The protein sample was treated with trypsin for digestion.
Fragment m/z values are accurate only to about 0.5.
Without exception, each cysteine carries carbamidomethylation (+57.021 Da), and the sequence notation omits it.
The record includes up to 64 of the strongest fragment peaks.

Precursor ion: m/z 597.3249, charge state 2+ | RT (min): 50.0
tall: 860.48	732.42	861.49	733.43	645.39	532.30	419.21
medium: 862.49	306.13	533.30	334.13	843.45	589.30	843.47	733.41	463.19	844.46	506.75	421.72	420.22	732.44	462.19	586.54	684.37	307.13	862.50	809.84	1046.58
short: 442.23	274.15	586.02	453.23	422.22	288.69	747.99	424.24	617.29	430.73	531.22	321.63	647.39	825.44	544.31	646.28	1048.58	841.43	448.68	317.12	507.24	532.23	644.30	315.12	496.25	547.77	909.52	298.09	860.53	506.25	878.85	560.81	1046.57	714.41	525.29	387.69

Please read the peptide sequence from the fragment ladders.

A neutral mass of 1192.635 Da follows from the precursor at m/z 597.3249 with charge 2+.

y fragments, read from the C-terminus, starting with one water and one proton (19.018):
y ion 419.21: +400.19 = unidentified residues
y ion 532.30: +113.09 = L/I
y ion 645.39: +113.09 = L/I
y ion 732.42: +87.03 = S
y ion 860.48: +128.06 = K/Q
y ion 1046.58: +186.10 = W
Intact peptide (MH+) less the final y ion: 147.06 = F

The b-ion series, read from the N-terminus, with a start of 1.007 (one proton):
b2 334.13: +333.12 = maybe F + W, or M(+15.99) + W; order not shown
b3 462.19: +128.06 = K/Q

What the steps support is FW(K/Q)SLL[400.19 Da]; they leave the rest open. L stands for leucine or isoleucine, which have the same mass.

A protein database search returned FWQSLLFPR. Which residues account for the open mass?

- FPR: calculated 400.222, observed 400.19
Calculated mass 1192.639 Da; observed 1192.635 Da.

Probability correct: 0.99
Fragment annotation:
306.13	a2+
334.13	b2+
419.21	y3+
420.22	y3+ 13C
462.19	b3+
531.22	b4-H2O+
532.30	y4+
589.30	p-NH3++
644.30	b5-H2O+
645.39	y5+
646.28	y5+ 13C
714.41	y6-H2O+
732.42	y6+
843.45	y7-NH3+
860.48	y7+
1046.58	y8+